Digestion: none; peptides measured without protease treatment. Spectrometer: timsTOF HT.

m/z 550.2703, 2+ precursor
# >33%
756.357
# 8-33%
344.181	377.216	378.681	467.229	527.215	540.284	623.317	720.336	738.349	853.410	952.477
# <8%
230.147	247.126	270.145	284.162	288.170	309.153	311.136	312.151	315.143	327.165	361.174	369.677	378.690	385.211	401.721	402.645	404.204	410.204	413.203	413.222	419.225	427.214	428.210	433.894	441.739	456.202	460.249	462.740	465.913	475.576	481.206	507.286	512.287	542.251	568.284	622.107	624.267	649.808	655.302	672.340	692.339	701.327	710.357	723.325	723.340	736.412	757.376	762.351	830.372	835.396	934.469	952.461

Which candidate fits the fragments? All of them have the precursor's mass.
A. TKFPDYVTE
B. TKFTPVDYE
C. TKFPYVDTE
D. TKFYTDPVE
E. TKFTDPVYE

Answer: D
b and y ion matches: 4 for A, 4 for B, 5 for C, 11 for D and 4 for E.

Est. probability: 99%
Peak annotations: {"756.357": "b6+", "378.681": "b6++", "738.349": "b6-H2O+", "344.181": "y3+", "623.317": "b5-H2O+", "952.477": "b8+", "540.284": "b4+", "853.410": "b7+", "377.216": "b3+", "527.215": "int(FYTD)", "230.147": "b2+", "512.287": "a4+", "413.203": "int(TDPV)", "723.325": "y6+", "427.214": "b7++", "542.251": "y5-H2O+", "247.126": "y2+", "835.396": "b7-H2O+", "934.469": "b8-H2O+", "369.677": "b6-H2O++"}